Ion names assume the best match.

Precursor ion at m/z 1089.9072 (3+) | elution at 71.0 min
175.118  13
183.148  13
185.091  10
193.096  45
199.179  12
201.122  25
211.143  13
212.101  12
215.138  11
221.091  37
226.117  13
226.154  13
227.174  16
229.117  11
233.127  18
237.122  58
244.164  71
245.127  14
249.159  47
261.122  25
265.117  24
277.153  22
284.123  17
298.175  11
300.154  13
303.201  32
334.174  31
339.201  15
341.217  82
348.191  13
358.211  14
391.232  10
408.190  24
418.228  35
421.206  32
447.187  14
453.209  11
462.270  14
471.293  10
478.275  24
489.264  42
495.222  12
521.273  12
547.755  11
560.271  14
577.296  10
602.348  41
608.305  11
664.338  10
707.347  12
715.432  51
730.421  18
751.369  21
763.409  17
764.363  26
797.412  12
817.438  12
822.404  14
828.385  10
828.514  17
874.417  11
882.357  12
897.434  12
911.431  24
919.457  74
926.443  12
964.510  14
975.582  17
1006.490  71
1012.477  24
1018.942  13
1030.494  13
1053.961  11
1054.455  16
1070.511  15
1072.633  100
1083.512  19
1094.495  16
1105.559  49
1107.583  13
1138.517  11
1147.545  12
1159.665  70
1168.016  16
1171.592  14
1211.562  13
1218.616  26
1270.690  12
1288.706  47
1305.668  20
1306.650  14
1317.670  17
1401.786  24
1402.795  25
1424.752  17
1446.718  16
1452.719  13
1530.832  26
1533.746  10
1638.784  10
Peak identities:
  303.201 y2
  418.228 y3
  489.264 y4
  602.348 y5
  715.432 y6
  828.514 y7
  975.582 y8
  1072.633 y9
  1159.665 y10
  1288.706 y11
  1401.786 y12
  1530.832 y13
  221.091 b2
  334.174 b3
  421.206 b4
  828.385 b7
  1270.690 y11-H2O
  193.096 a2
  298.175 internal LSP
  300.154 internal AVE
  358.211 internal PFI
  408.190 internal PYF
  471.293 internal PFIL
  495.222 internal SPYF
  521.273 internal PYFI
  763.409 internal PYFINK
  1402.795 y12 isotope
Sequence: GYLSPYFINKPETGAVELESPFILLADK[+27.9949]K
Posterior probability: 90%
Monoisotopic mass: 3266.7115 Da
Error: -3.6 ppm
Matched intensity: 36%
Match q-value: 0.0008

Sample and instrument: The digestion used trypsin. Which instrument and fragmentation? Orbitrap Fusion Lumos and HCD.